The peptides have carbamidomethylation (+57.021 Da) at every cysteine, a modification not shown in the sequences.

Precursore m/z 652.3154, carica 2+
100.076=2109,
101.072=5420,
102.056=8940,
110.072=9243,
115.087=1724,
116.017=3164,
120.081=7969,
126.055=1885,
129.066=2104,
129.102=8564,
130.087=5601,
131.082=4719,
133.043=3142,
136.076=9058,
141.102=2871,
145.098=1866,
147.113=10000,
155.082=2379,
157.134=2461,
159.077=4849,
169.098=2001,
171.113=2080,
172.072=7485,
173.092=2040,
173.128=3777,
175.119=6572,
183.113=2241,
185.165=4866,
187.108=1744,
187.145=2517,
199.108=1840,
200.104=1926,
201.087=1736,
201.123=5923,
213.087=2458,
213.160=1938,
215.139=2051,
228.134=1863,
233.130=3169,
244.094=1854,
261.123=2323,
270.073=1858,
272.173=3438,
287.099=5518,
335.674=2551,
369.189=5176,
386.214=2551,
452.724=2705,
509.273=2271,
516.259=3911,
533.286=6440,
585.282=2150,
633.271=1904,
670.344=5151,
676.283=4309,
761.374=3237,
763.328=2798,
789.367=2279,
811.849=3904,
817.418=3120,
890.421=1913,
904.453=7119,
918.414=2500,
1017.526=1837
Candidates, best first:
  NGDISFHFNPR, 99%
Molecular formula: C58H82N18O17; Calculated monoisotopic mass: 1302.6105 Da; Bonds covered: 9 of 10; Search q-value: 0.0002; From protein: 32 kDa beta-galactoside-binding lectin (lec-1, P36573); Protein positions: 187-197; Taxon: Caenorhabditis elegans
Ions assigned:
110.072  imm(H)
120.081  imm(F)
172.072  b2
175.119  y1
270.073  b3-NH3
272.173  y2
287.099  b3
335.674  y5++
369.189  y3-NH3
386.214  y3
452.724  y7++
509.273  y8++
516.259  y4-NH3
533.286  y4
670.344  y5
817.418  y6
890.421  a8
904.453  y7
918.414  b8
1017.526  y8

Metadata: The study's record names Caenorhabditis elegans and Homo sapiens. Digestion was done with trypsin. Mass spectrometer: Q Exactive HF. Fragmentation method: HCD.